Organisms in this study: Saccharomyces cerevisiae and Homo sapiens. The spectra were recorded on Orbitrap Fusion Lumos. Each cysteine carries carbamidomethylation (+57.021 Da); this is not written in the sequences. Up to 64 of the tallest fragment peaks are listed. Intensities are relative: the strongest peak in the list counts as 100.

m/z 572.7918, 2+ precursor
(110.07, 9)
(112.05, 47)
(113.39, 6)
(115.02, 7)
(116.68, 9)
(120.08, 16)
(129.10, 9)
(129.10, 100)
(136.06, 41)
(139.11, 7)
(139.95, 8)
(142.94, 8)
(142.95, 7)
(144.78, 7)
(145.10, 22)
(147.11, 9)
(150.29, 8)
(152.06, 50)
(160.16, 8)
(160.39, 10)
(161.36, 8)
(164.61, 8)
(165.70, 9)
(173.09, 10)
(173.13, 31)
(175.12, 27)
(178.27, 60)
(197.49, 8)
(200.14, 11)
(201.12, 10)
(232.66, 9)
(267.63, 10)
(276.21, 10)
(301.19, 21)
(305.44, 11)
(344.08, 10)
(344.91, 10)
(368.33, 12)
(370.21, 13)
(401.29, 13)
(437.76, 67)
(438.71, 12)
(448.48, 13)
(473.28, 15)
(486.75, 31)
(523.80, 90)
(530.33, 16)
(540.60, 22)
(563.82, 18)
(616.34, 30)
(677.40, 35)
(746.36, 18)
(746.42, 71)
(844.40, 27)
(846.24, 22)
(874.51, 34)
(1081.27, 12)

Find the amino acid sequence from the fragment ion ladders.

The precursor is at m/z 572.7918, its charge is 2+, and its neutral mass is 1143.569 Da.

We read the y series from the C-terminus, starting from water plus a proton (19.018):
y1 175.12: +156.10 = R
y3 401.29: +226.17 = a gap consistent with L/I + L/I
y4 530.33: +129.04 = E
y5 677.40: +147.07 = F
y6 844.40: +167.00 = S(+79.97)
What remains between the final y ion and the whole peptide (MH+)? 300.18 = a stretch of undetermined residues

We read the b series from the N-terminus, starting from a proton (1.007):
b2 173.09: +172.08 = a gap, perhaps A + T
b3 301.19: +128.10 = K

These singly charged ions give only part of the sequence: <172.08>KS[+79.9663]FE<226.17>R.

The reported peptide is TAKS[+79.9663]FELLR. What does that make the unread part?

172.08 Da is TA, whose residues add up to 172.085.
226.17 Da is LL, whose residues add up to 226.168.
Its calculated mass is 1143.569 Da, and the precursor gives 1143.569.

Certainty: 0.99
Ion assignments: 120.08 (immonium F), 145.10 (a2), 173.09 (b2), 175.12 (y1), 200.14 (internal AK), 301.19 (b3), 370.21 (b4-H3PO4), 401.29 (y3), 437.76 (y7-H3PO4²⁺), 473.28 (y8-H3PO4²⁺), 486.75 (y7²⁺), 523.80 (precursor-H3PO4²⁺), 530.33 (y4), 677.40 (y5), 746.42 (y6-H3PO4), 844.40 (y6), 874.51 (y7-H3PO4)